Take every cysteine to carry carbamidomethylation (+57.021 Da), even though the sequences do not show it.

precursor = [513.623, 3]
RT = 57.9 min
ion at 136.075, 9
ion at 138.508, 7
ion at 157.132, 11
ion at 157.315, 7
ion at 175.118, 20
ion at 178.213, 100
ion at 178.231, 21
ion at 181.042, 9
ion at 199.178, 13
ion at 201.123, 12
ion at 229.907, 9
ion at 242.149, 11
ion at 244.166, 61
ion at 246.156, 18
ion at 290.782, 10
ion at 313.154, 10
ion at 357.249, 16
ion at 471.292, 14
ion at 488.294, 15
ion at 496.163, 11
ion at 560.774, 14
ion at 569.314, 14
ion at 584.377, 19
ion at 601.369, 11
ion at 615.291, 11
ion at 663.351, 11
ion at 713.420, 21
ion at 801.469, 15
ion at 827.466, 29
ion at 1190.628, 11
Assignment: IQK(gg)DINELNLPK
Conf.: high, 99%
Other contenders: none
Formula: C67H115N19O22 | Calculated mass: 1537.8464 Da | Share of listed intensity explained: 32% | Bond coverage: 7 of 11 | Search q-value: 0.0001 | From protein: NEDD8-conjugating enzyme Ubc12 (UBE2M, P61081) | Location: 34-45 | Taxon: Homo sapiens | Order not fixed by the main ion series: I1-Q2, K3-I5, P11-K12
Peak annotations: b2 = 242.149; y2 = 244.166; y3 = 357.249; y4 = 471.292; y5 = 584.377; y6 = 713.420; y7 = 827.466

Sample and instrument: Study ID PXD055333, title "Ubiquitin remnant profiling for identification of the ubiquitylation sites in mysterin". Species of origin: Homo sapiens. Recorded for this sample: strain: HEK293T; material: cells; genotype: mysterin RING finger and ATPase mutant (H4014N/K2426A/K2775A) overexpression; extract: K-ε-GG ubiquitin remnant peptide enrichment. The digest was prepared with trypsin. Run on Orbitrap Fusion Lumos, fragmented with HCD.